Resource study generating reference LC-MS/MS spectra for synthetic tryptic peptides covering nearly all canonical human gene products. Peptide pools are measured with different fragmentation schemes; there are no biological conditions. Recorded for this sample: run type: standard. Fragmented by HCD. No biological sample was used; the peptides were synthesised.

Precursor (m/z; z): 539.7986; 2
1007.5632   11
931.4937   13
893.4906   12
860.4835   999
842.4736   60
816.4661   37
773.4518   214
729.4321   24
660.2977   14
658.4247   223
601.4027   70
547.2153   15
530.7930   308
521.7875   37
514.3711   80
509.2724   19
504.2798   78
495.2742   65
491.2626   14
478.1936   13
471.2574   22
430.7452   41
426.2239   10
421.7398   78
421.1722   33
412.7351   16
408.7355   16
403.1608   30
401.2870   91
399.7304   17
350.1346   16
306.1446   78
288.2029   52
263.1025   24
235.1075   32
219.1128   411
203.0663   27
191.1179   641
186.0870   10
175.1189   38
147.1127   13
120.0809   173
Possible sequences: {"AFSDGSILIR": "99%"}
Mods: none; Elemental formula: C48H79N13O15; Precursor error: +0.7 ppm; Share of listed intensity explained: 93%; Cleavages seen: 9 of 9; Precursor neutral mass: 1077.583 Da
Assigned peaks: 175.1189 (y1); 288.2029 (y2); 401.2870 (y3); 514.3711 (y4); 601.4027 (y5); 658.4247 (y6); 773.4518 (y7); 860.4835 (y8); 430.7452 (y8++); 504.2798 (y9++); 219.1128 (b2); 306.1446 (b3); 421.1722 (b4); 478.1936 (b5); 842.4736 (y8-H2O); 421.7398 (y8-H2O++); 495.2742 (y9-H2O++); 403.1608 (b4-H2O); 547.2153 (b6-H2O); 660.2977 (b7-H2O); 191.1179 (a2); 530.7930 (precursor-H2O++); 203.0663 (internal-SD); 235.1075 (internal-FS); 350.1346 (internal-FSD); 120.0809 (immonium F)